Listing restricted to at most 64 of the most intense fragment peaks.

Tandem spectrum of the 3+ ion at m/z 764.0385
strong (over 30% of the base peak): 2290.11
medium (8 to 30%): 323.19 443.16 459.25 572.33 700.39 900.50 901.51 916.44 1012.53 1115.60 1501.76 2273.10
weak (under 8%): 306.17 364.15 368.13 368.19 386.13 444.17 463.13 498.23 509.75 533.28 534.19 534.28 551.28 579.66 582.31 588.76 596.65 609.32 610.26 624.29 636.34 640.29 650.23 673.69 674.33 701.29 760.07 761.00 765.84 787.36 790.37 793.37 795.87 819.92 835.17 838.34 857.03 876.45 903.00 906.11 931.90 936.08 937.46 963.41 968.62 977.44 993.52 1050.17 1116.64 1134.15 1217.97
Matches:
1) C(pyrocam)ELGPLHQQESQSLQLHFR, probability 40%
Precursor neutral mass: 2289.094 Da
Ion assignments: y3 = 459.25; y4 = 572.33; y5 = 700.39; y7 = 900.50; y9 = 1115.60; b3 = 386.13; b4 = 443.16; b14²⁺ = 795.87; b16²⁺ = 916.44; b3-H2O = 368.13; b14-NH3²⁺ = 787.36; prec = 2290.11

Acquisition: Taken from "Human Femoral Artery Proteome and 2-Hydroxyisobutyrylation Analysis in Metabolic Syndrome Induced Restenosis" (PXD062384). The specimen is from Homo sapiens. Protease used: trypsin. Data were collected on timsTOF Pro. Multiply charged fragments may be listed at their singly charged m/z, since the data were charge-deconvoluted.